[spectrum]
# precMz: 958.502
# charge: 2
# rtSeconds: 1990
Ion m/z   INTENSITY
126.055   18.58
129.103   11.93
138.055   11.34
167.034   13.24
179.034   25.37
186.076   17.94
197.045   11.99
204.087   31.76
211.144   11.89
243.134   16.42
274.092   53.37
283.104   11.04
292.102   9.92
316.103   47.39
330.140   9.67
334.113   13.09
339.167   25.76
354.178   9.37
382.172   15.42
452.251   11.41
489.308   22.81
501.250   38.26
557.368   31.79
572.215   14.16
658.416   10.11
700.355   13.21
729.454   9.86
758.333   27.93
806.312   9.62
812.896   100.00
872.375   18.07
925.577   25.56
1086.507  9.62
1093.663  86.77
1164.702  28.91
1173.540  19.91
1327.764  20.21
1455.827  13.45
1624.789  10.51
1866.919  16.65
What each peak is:
y1-H2O: 129.10
b4: 330.14
y5: 557.37
b7-NH3: 572.22
y6: 658.42
y7: 729.45
b9-NH3: 806.31
y9: 925.58
y11: 1093.66
y12: 1164.70
y13: 1327.76
y15: 1455.83
Candidate: NTGGMGAYAPAPVATPSLLK - highly likely, 90%
Mods: none; Bonds covered: 9 of 19; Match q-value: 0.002; Termini: one end was not made by the enzyme

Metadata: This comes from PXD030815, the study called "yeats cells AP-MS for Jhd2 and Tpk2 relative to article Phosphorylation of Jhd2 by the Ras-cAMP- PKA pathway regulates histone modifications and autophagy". The sample material stems from Saccharomyces cerevisiae. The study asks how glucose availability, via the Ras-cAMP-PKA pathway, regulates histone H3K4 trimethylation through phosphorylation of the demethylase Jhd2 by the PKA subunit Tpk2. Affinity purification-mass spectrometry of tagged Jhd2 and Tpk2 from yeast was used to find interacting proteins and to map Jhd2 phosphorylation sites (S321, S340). Proteolysis was carried out with trypsin. Fragmentation: HCD; instrument: Q Exactive HF.